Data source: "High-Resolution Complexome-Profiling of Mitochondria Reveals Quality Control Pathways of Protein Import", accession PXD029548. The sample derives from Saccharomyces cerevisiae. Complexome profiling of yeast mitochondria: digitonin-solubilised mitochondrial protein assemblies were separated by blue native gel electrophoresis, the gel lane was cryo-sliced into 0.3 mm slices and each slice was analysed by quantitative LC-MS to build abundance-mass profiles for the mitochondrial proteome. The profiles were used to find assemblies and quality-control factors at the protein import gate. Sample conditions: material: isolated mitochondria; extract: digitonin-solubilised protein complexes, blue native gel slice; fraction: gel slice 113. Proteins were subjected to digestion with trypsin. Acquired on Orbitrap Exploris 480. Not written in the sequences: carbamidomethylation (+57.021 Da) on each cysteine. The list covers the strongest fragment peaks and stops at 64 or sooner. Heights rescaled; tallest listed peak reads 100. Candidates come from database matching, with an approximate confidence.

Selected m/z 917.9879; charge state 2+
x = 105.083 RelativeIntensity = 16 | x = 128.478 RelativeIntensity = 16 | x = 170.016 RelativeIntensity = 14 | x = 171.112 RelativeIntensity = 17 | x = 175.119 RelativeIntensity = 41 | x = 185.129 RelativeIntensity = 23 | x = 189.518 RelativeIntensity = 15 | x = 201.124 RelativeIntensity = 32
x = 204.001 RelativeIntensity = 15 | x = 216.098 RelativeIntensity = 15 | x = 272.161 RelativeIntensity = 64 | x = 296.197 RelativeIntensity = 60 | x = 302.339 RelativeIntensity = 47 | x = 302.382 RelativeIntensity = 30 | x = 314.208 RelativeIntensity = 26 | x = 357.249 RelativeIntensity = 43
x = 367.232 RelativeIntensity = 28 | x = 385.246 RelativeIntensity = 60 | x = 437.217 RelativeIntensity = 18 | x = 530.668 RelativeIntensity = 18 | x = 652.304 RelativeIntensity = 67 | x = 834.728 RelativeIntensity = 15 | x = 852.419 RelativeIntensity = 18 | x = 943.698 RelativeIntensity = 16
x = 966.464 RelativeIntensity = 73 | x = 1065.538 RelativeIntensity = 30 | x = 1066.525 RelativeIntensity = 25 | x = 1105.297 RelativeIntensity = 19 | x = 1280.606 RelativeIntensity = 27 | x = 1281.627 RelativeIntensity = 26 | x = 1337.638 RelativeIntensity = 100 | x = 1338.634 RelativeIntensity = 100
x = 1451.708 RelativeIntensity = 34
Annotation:
175.119  y1
437.217  y3
652.304  y5
852.419  y7
966.464  y8
1065.538  y9
1280.606  y11
1337.638  y12
201.124  b2
314.208  b3
385.246  b4
296.197  b3-H2O
367.232  b4-H2O
357.249  a4
171.112  int. LG
185.129  int. LA
216.098  int. SQ
272.161  int. SLA
1338.634  y12 13C
Interpretation: LSLALGSQVNSISQFDR 0.99
Modified residues: none
Calculated monoisotopic mass: 1833.9585 Da
Protein: Glutamyl-tRNA(Gln) amidotransferase subunit B, mitochondrial (PET112, P33893)
Location: 89-105
Taxon: Saccharomyces cerevisiae
Order not shown by the fragments: L1-S2, S7-Q8, S11-I12, S13-Q14, F15-D16